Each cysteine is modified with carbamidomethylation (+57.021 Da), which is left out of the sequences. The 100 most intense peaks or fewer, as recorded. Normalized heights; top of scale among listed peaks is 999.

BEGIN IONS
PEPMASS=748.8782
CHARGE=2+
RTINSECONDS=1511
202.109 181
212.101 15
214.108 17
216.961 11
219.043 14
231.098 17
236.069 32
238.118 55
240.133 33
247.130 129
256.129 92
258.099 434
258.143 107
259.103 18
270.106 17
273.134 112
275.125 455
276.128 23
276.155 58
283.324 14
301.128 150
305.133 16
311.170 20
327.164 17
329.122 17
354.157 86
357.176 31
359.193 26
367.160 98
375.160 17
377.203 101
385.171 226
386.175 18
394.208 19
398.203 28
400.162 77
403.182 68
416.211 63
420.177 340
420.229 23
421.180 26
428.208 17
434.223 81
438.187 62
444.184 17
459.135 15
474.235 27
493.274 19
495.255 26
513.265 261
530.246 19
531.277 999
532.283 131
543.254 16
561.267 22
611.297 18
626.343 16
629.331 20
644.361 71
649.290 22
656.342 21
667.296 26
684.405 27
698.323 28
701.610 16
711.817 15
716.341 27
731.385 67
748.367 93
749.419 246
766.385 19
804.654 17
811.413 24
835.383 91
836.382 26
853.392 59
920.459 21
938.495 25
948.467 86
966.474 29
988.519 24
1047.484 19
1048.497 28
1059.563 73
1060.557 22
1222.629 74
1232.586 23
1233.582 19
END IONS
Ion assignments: internal-TE = 231.098; internal-PGT-H2O = 238.118; a2 = 247.130; internal-PGT = 256.129; y2-H2O = 258.143; internal-HY-CO = 273.134; b2 = 275.125; b2 13C = 276.128; y2 = 276.155; internal-HY = 301.128; y3-H2O = 359.193; y3 = 377.203; internal-PGTE = 385.171; internal-PGTE 13C = 386.175; y4-H2O = 416.211; b3-H2O = 420.177; b3-H2O 13C = 421.180; y4 = 434.223; b3 = 438.187; y5-H2O = 513.265; y5 = 531.277; y5 13C = 532.283; b12(2+) = 611.297; y6-H2O = 626.343; y6 = 644.361; b6-H2O = 649.290; b6 = 667.296; y7 = 731.385; b8-H2O = 835.383; b8-H2O 13C = 836.382; b8 = 853.392; b9-H2O = 948.467; b9 = 966.474; y10 = 988.519; y11 = 1059.563; y12 = 1222.629
Proposed sequence: HHYAGTVSIPGTEK
Certainty: almost certain, 99%
Chemical formula: C66H101N19O21; Calculated monoisotopic mass: 1495.7419 Da; Precursor error: -0.1 ppm; Intensity explained: 66%; From protein: Uncharacterized protein (LMXM_31_3610, E9B3E1); Protein's organism: Leishmania mexicana; Measured neutral mass: 1495.742 Da; Order not shown by the fragments: G5-T6, E13-K14

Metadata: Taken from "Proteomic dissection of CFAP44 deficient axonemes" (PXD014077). This sample is of Leishmania mexicana MHOM/GT/2001/U1103 origin. Digestion was done with trypsin. Spectra were acquired by HCD fragmentation; the instrument was Q Exactive.